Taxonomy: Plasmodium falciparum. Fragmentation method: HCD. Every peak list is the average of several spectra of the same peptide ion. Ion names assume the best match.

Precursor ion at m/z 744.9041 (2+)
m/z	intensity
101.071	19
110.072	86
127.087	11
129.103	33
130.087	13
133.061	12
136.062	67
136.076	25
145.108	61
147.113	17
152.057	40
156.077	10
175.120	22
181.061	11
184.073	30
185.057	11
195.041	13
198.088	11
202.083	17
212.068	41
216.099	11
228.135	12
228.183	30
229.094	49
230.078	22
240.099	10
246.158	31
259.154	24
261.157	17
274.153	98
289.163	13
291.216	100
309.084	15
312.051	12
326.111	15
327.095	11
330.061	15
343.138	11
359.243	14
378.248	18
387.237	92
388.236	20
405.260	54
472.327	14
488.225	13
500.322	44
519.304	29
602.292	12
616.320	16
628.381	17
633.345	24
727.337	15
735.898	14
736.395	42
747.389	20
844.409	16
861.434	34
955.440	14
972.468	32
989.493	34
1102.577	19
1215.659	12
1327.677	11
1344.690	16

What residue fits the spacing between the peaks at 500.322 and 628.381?
It works out to 128.059, which fits glutamine (Q) (residue mass 128.059).

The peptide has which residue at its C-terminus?
The residue is lysine (K).

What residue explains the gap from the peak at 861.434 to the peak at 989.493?
Measured gap 128.059 versus residue mass 128.059: a match to glutamine (Q).

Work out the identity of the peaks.
291.216 = y(1), 405.260 = y(2), 519.304 = y(3), 633.345 = y(4), 747.389 = y(5), 861.434 = y(6), 989.493 = y(7), 1102.577 = y(8), 1215.659 = y(9), 274.153 = b(1), 387.237 = b(2), 500.322 = b(3), 628.381 = b(4), 388.236 = y(2)-NH3, 616.320 = y(4)-NH3, 844.409 = y(6)-NH3, 972.468 = y(7)-NH3, 246.158 = a(1), 359.243 = a(2), 472.327 = a(3), 735.898 = p-H2O(2+), 736.395 = p-NH3(2+), 229.094 = int. NN, 343.138 = int. NNN, 101.071 = imm(Q), 145.108 = tag ion

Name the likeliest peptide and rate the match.
(itraq4)-EIIQNNNNNK(itraq4), 99%

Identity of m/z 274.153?
Ion b(1) is the peak at m/z 274.153: the first residue (E), charge 1+.

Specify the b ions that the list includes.
b1, b2, b3 and b4.

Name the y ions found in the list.
y1, y2, y3, y4, y5, y6, y7, y8 and y9.